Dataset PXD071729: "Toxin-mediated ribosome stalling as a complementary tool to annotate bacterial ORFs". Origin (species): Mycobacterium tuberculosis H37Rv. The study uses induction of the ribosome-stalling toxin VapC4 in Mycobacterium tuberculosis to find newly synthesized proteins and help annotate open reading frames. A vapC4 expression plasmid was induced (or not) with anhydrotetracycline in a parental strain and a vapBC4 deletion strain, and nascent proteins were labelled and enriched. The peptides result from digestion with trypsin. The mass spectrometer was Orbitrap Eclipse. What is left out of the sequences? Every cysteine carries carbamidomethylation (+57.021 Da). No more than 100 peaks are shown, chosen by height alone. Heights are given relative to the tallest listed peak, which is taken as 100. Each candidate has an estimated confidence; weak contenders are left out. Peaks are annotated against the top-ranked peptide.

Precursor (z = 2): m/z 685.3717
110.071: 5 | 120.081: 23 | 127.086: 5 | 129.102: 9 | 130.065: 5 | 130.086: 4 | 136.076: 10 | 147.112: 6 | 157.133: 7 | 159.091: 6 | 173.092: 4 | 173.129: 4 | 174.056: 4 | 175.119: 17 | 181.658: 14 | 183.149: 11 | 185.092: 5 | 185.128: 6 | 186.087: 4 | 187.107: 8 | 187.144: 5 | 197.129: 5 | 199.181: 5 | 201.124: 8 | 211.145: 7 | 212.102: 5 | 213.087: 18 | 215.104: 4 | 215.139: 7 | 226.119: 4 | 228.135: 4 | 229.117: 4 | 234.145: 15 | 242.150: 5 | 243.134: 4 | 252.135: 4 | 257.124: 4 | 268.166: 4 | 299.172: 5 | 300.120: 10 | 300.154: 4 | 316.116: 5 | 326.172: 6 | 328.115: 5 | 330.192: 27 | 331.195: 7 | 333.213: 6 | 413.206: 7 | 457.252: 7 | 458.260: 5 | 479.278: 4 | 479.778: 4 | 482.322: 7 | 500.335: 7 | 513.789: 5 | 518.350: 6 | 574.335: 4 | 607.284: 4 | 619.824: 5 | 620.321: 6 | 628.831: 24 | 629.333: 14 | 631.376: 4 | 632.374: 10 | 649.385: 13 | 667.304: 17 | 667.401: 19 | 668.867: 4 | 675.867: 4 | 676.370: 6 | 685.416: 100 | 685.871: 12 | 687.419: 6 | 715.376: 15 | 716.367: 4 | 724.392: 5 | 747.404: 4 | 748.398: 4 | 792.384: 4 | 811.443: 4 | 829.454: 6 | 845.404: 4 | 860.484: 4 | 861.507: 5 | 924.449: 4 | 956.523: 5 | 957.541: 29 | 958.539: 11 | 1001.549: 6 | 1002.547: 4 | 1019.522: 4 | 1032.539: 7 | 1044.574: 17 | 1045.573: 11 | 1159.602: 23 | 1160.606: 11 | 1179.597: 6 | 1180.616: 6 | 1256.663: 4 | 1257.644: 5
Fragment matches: 129.102 is y1-H2O, 130.086 is y1-NH3, 147.112 is y1, 159.091 is W immonium, 183.149 is a2, 211.145 is b2, 234.145 is y2, 300.120 is int PDS, 326.172 is b3, 333.213 is y3, 413.206 is b4, 479.278 is y8++, 479.778 is y8++ isotope, 513.789 is y9-H2O++, 619.824 is y11-H2O++, 620.321 is y11-NH3++, 628.831 is y11++, 629.333 is y11++ isotope, 632.374 is y5, 676.370 is precursor-H2O++, 747.404 is y6, 860.484 is y7, 924.449 is b8, 957.541 is y8, 958.539 is y8 isotope, 1019.522 is b9-H2O, 1044.574 is y9, 1045.573 is y9 isotope, 1159.602 is y10, 1160.606 is y10 isotope, 1256.663 is y11
Candidates:
1. LPDSPLDWLVSK (prob. 99%)
Calculated mass: 1368.7289 Da; Bonds covered: 11 of 11; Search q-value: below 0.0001; Protein match: Serine protease inhibitor Rv3364c (Rv3364c, O50393); Residues: 5-16; Order taken from the database: none